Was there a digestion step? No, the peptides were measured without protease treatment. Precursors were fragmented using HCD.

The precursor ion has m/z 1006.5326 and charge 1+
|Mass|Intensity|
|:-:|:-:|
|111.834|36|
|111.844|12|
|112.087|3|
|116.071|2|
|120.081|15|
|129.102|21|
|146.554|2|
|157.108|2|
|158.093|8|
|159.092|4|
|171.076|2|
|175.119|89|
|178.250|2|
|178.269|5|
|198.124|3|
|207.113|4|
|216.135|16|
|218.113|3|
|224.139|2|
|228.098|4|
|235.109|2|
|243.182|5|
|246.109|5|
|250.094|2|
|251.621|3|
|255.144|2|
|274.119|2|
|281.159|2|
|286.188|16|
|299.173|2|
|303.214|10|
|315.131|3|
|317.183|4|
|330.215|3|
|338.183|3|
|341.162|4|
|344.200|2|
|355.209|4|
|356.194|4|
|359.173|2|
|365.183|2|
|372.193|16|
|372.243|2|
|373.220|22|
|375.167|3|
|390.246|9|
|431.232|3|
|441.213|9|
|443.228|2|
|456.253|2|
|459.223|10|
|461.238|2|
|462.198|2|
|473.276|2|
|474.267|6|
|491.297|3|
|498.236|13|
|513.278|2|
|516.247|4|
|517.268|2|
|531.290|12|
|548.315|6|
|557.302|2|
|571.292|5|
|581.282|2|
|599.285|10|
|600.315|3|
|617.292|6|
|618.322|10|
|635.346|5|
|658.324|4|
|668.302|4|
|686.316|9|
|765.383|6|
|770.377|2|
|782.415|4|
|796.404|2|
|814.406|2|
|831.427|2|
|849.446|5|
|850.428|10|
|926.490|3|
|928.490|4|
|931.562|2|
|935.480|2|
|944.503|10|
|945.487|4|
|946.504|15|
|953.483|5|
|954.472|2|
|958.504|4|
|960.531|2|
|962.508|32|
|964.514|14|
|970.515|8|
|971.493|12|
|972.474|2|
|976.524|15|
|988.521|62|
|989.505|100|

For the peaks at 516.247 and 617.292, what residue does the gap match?
They sit 101.045 apart, and that matches threonine (T) (residue mass 101.048).

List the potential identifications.
(pyro)-QIFSGTSKR [99%]

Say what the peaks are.
y1 +R = 175.12; y2 +K = 303.21; y3 +S = 390.25; y4 +T = 491.30; y5 +G = 548.32; y6 +S = 635.35; y7 +F = 782.42; b3 +(pyro)-QIF = 372.19; b4 +S = 459.22; b5 +G = 516.25; b6 +T = 617.29; y1-18 = 157.11; y4-17 = 474.27; y5-17 = 531.29; y6-17 = 618.32; y7-17 = 765.38; b4-18 = 441.21; b5-18 = 498.24; b6-18 = 599.29; b7-18 = 686.32; b8-18 = 814.41; a3 = 344.20; a4 = 431.23; precursor-18 = 988.52; precursor-17 = 989.51; int(SK-18) = 198.12; int(FS-28) = 207.11; int(SK) = 216.14; int(SGT-18) = 228.10; int(FS) = 235.11; int(SGT) = 246.11; int(TSK-18) = 299.17; int(TSK) = 317.18; immonium R-17 = 112.09; immonium F = 120.08

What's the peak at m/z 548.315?
m/z 548.315: y5, the last 5 residues (GTSKR), charge 1+.